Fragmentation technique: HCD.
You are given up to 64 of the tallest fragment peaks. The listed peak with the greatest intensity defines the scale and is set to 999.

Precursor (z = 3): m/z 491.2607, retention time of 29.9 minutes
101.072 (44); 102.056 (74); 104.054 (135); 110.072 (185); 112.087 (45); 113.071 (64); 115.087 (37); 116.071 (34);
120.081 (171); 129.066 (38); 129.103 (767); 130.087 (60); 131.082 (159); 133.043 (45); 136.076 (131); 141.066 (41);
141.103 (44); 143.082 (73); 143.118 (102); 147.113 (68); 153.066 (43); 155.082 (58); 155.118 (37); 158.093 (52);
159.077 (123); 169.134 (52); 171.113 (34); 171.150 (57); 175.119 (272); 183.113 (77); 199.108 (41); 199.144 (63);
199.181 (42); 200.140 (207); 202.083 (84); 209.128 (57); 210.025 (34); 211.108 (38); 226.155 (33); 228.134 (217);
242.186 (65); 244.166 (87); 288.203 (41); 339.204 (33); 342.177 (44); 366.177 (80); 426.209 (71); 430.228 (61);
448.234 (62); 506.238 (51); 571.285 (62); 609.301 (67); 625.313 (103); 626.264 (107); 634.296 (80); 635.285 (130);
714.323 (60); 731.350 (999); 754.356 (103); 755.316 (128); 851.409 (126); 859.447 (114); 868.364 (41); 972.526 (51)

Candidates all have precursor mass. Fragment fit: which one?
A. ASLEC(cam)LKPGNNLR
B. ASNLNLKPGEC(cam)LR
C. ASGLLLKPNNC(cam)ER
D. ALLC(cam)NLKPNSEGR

Answer: B

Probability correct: 0.99
Identified fragments:
- 175.119: y1
- 288.203: y2
- 448.234: y3
- 634.296: y5
- 731.350: y6
- 366.177: y6^2+
- 859.447: y7
- 430.228: y7^2+
- 972.526: y8
- 159.077: b2
- 158.093: y1-NH3
- 714.323: y6-NH3
- 141.066: b2-H2O
- 131.082: a2
- 342.177: internal NLN
- 102.056: imm(E)
- 112.087: imm(R-NH3)
- 133.043: imm(C(cam))